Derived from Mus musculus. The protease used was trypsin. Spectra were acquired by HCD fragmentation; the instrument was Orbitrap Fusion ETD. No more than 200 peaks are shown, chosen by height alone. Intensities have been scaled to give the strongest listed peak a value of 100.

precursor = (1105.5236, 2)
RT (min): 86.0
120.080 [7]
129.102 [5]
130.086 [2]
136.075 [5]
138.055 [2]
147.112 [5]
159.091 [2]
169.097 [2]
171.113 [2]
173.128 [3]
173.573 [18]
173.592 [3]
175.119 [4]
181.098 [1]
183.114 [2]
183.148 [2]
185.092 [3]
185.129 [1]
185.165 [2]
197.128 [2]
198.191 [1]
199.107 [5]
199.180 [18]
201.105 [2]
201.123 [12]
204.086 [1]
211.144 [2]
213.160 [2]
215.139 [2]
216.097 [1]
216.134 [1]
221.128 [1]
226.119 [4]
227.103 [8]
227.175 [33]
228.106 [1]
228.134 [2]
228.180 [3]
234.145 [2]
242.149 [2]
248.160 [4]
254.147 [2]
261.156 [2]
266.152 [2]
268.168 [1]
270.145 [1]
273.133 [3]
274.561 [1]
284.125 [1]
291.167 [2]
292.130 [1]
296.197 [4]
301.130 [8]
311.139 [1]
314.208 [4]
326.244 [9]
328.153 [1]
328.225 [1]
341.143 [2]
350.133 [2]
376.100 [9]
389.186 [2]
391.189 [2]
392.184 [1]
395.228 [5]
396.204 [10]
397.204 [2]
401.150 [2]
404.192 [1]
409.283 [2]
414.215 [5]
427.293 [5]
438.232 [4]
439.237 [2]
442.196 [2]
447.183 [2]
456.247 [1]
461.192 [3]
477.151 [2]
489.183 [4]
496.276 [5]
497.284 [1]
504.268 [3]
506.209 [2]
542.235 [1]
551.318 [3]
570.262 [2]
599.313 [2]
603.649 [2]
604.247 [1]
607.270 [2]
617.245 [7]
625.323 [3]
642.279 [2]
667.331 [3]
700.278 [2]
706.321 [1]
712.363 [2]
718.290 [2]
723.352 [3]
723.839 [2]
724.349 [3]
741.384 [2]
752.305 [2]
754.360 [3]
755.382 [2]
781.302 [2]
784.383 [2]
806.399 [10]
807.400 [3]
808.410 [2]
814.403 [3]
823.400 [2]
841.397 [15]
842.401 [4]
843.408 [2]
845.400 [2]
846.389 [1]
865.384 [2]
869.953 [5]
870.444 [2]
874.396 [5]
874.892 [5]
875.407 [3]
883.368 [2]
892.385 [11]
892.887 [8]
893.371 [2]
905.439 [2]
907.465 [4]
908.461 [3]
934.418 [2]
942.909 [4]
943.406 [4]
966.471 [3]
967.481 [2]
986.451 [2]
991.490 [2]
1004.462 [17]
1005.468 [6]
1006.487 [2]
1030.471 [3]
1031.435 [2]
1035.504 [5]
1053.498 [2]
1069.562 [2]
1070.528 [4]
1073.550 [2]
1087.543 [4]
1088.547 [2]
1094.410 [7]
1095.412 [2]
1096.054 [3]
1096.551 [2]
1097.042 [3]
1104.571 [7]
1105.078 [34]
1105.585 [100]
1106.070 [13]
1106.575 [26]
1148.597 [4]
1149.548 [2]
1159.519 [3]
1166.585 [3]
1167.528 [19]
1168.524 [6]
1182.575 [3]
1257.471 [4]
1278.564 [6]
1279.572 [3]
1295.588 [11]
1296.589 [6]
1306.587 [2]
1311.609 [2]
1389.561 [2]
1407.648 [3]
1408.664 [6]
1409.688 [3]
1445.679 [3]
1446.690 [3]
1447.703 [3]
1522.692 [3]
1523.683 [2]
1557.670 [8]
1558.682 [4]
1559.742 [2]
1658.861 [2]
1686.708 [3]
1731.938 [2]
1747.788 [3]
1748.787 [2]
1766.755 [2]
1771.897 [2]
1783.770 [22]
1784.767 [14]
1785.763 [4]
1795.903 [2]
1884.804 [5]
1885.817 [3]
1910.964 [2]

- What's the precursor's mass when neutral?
  2209.033 Da, obtained as 2 × (m/z − 1.00728).

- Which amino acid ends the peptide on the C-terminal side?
  Lysine, i.e. K.

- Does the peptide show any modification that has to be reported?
  Yes, list methylthio (MMTS) blocking on C7.

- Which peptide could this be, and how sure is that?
  ILVTPEC(mmts)LQYYSEETFTK (confidence 99%)

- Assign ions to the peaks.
  y1+ 147.112 | y2+ 248.160 | y3+ 395.228 | y4+ 496.276 | y5+ 625.323 | y6+ 754.360 | y7+ 841.397 | y8+ 1004.462 | y9+ 1167.528 | y10+ 1295.588 | y11+ 1408.664 | y12+ 1557.670 | y13+ 1686.708 | y14+ 1783.770 | y14++ 892.385 | y15+ 1884.804 | y15++ 942.909 | b2+ 227.175 | b3+ 326.244 | b4+ 427.293 | y1-H2O+ 129.102 | y1-NH3+ 130.086 | y7-H2O+ 823.400 | y8-H2O+ 986.451 | y10-NH3+ 1278.564 | y14-NH3+ 1766.755 | y14-H2O++ 883.368 | b4-H2O+ 409.283 | b7-H2O+ 784.383 | a2+ 199.180 | internal-TP-CO 171.113 | internal-VT-CO 173.128 | internal-TP-H2O 181.098 | internal-VT-H2O 183.114 | internal-LV-CO 185.165 | internal-TP 199.107 | internal-VT 201.123 | internal-LV 213.160 | internal-PE 227.103 | internal-LQ 242.149 | internal-QY 292.130 | internal-LVT-H2O 296.197 | internal-LVT 314.208 | internal-TPE 328.153 | internal-PEC(mmts) 376.100 | internal-TPEC(mmts) 477.151 | internal-PEC(mmts)L 489.183 | internal-PEC(mmts)LQ 617.245 | imm F 120.080 | imm Y 136.075 | internal-PE iso1 228.106 | b2+ iso1 228.180 | y4+ iso1 497.284 | y7+ iso1 842.401 | y7+ iso2 843.408 | y14++ iso1 892.887 | y15++ iso1 943.406 | y8+ iso1 1005.468 | y9+ iso1 1168.524 | y10-NH3+ iso1 1279.572 | y10+ iso1 1296.589 | y12+ iso1 1558.682 | y14+ iso1 1784.767 | y14+ iso2 1785.763 | y15+ iso1 1885.817

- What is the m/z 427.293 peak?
  For m/z 427.293, the assignment is b4+: the first 4 residues (ILVT), charge 1+.

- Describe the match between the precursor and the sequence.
  Expected m/z 1105.5234; deviation +0.2 ppm.

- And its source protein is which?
  Secretoglobin family 2B member 24 (Scgb2b24, Q7M747), residues 84 to 101.

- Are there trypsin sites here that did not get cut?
  The peptide contains none.